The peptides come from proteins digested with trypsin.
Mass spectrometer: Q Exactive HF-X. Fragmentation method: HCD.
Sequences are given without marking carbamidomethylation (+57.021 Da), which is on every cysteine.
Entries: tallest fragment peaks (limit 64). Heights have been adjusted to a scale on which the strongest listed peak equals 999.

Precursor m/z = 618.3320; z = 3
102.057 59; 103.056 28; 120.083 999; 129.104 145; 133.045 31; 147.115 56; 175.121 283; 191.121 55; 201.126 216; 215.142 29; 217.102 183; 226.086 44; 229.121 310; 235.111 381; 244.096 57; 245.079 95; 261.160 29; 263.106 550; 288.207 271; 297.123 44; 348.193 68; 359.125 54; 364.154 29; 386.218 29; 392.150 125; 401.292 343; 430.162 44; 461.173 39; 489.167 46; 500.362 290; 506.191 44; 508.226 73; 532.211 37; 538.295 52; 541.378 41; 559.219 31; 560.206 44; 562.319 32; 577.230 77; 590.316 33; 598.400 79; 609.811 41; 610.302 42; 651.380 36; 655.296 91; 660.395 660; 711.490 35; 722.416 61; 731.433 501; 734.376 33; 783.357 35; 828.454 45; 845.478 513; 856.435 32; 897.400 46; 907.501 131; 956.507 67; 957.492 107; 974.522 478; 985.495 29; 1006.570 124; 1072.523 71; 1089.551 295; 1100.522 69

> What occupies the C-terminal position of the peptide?
Lysine, K.

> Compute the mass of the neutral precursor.
Using (m/z − 1.00728) × 3, the mass is 1851.974 Da.

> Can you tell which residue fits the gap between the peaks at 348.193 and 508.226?
The spacing comes out at 160.033. That corresponds to cysteine (C) with carbamidomethylation, residue mass 160.031.

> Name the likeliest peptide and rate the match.
KVTLVGLGSTNQFCSNK
Confidence in the match: 99%

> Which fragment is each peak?
147.12 → y1+ +K
261.16 → y2+ +N
348.19 → y3+ +S
508.23 → y4+ +C
655.30 → y5+ +F
783.36 → y6+ +Q
897.40 → y7+ +N
541.38 → b5+
598.40 → b6+ +G
711.49 → b7+ +L
129.10 → y1-H2O+
120.08 → imm. F
133.05 → imm. C(cam)
Probably mixed in: FDENACVIIR (2+), giving y1+ 175.12, b2+ 263.11, y2+ 288.21, b3+ 392.15, y3+ 401.29, y4+ 500.36, b5+ 577.23, y5+ 660.40, y6+ 731.43, y7+ 845.48, y8+ 974.52, y9+ 1089.55